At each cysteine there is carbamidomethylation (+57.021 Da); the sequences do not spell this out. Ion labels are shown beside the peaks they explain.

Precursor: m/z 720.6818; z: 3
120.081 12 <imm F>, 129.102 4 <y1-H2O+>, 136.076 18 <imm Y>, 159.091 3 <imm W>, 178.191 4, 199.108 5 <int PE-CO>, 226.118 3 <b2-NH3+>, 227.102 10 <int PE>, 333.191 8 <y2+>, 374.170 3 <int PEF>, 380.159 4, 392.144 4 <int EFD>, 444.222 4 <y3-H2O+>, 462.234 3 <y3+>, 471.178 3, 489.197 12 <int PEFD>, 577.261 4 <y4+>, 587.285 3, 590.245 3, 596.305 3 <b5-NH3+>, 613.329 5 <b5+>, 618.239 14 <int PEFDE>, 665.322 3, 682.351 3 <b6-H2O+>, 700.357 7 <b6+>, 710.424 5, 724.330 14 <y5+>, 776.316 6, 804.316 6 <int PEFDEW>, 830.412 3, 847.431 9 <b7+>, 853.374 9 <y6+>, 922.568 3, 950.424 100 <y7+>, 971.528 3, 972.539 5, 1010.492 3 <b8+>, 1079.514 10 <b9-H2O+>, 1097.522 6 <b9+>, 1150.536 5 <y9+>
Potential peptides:
* NKQELSFYSIPEFDEWK, probability 99%
Chemical formula: C101H142N22O31
Matched intensity: 87%
Bonds covered: 11 of 16
Precursor neutral mass: 2159.024 Da
Order taken from the database: N1-L5, W16-K17

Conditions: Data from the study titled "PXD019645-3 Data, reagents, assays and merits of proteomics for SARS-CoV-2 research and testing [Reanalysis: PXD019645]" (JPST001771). The sample: material: cells. Protein cleavage by trypsin. Tandem mass spectra were obtained on Orbitrap Fusion Lumos.